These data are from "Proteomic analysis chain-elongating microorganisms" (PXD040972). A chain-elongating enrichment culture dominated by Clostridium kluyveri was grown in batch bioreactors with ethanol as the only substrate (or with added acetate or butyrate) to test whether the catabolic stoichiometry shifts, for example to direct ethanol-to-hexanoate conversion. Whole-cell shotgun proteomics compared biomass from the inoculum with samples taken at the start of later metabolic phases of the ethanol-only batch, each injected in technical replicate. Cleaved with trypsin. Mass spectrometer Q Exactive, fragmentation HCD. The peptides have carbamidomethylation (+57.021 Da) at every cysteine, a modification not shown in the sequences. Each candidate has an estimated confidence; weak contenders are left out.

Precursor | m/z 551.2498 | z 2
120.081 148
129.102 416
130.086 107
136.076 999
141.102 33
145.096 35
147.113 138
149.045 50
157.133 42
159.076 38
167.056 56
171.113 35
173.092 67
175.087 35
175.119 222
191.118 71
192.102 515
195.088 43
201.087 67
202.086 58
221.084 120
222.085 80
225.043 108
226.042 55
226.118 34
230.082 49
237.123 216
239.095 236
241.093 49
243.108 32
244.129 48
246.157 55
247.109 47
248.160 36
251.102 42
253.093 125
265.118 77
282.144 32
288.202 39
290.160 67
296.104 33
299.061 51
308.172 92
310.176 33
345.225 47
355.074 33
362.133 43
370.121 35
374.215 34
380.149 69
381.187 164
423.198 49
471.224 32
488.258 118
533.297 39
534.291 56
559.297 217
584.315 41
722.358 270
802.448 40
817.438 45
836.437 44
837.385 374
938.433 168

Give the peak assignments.
- 175.119: y_1 +R
- 246.157: y_2 +A
- 374.215: y_3 +Q
- 488.258: y_4 +N
- 559.297: y_5 +A
- 722.358: y_6 +Y
- 837.385: y_7 +N(deam)
- 938.433: y_8 +T
- 265.118: b_2 +YT
- 380.149: b_3 +N(deam)
- 247.109: b_2-H2O
- 362.133: b_3-H2O
- 237.123: a_2
- 243.108: int. NQ
- 136.076: imm. Y

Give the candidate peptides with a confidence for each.
- YTN(deam)YANQAR	very high, 99%

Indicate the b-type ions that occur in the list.
b2 and b3.

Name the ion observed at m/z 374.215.
Peak m/z 374.215 -> y_3: the last 3 residues (QAR), charge 1+.

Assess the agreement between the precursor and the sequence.
By calculation the m/z is 551.2516, which means an error of -3.3 ppm.

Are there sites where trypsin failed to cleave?
No.